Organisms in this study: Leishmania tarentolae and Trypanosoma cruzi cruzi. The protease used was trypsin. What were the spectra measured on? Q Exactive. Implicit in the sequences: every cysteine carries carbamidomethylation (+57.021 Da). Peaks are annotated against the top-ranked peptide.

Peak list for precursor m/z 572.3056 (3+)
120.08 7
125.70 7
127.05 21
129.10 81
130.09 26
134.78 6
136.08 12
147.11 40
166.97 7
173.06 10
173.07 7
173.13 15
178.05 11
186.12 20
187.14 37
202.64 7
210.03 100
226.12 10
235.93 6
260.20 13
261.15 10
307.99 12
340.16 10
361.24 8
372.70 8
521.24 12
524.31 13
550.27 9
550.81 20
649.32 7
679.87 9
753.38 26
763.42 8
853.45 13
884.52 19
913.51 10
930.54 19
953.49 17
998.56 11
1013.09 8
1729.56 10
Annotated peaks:
y1-H2O: 129.10
y1: 147.11
y6: 753.38
y1-NH3: 130.09
y8: 953.49
y4: 524.31
y2: 260.20
imm(Y): 136.08
b5: 521.24
b2: 173.06
b4-H2O: 340.16
y13-NH3^2: 763.42
b7-H2O^2: 372.70
y3: 361.24
b6: 649.32
Rank 1: GDGKYKITVNDYTIK
Chance of being right: 99%
PTMs: none; Calculated mass: 1713.8938 Da; Mass error: +0.7 ppm; Cleavages seen: 9 of 14; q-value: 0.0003; Observed mass: 1713.895 Da; Residues whose order the peaks leave open: G1-D2, G3-Y5, T8-V9, N10-D11